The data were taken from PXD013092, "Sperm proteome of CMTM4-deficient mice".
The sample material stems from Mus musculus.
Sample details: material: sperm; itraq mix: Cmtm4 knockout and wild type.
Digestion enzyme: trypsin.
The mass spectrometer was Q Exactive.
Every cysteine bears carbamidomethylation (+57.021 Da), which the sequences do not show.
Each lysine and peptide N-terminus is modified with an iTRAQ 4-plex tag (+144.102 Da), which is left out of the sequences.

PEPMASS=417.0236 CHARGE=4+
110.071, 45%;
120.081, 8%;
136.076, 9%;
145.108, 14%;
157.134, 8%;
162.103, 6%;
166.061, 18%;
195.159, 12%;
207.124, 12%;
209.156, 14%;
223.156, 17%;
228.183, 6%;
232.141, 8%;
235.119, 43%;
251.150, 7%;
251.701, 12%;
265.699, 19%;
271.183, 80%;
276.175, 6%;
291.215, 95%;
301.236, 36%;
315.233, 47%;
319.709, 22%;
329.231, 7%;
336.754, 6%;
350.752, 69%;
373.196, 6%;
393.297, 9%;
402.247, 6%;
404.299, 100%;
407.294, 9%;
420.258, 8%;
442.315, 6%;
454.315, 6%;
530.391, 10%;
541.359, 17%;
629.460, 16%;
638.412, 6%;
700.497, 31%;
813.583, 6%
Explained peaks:
404.299,y2
291.215,y1
271.183,y3++
350.752,b4++
315.233,b3++
110.071,imm. H
235.119,PH internal
700.497,b4
319.709,y4++
265.699,b2++
541.359,y3
223.156,HI-CO internal
629.460,b3
209.156,b1++
145.108,whole tag
207.124,PH-CO internal
530.391,b2
407.294,b5++
251.150,HI internal
638.412,y4
813.583,b5
Candidate sequences:
#1 KLVAIVDPHIK: confident
Formula: C70[13C]9H137N18[15N]3O17 | Calculated mass: 1664.0714 Da | Share of listed intensity explained: 79% | Bonds covered: 9 of 10 | From protein: Neutral alpha-glucosidase AB (Ganab, Q8BHN3) | Organism: Mus musculus | Precursor neutral mass: 1664.065 Da | Residues whose order the peaks leave open: V6-D7